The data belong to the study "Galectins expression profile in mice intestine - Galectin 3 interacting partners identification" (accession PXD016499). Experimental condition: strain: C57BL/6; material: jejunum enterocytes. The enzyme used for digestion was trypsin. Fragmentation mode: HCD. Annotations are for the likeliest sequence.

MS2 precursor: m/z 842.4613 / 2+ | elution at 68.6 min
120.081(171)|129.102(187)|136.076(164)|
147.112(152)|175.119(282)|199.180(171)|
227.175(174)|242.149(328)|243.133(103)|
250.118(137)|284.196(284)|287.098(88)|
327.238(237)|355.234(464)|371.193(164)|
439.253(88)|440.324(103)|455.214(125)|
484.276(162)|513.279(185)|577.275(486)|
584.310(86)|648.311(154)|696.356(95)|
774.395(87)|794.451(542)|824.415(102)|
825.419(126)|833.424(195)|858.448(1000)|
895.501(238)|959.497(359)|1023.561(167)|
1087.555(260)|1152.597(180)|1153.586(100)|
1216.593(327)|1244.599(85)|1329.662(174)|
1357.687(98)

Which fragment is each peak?
y1	175.119
a2	199.180
b2	227.175
int. LGA	242.149
int. LE	243.133
b3	284.196
a4	327.238
b4	355.234
int. LEQ	371.193
y5-CH4SO	513.279
y5	577.275
y6-CH4SO	584.310
y6	648.311
y8-CH4SO	794.451
y8	858.448
y9-CH4SO	895.501
y9	959.497
y10-CH4SO	1023.561
y10	1087.555
y11-CH4SO	1152.597
y11	1216.593

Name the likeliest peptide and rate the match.
LLGALEQTPLAPM(ox)ASR
Certainty: very strong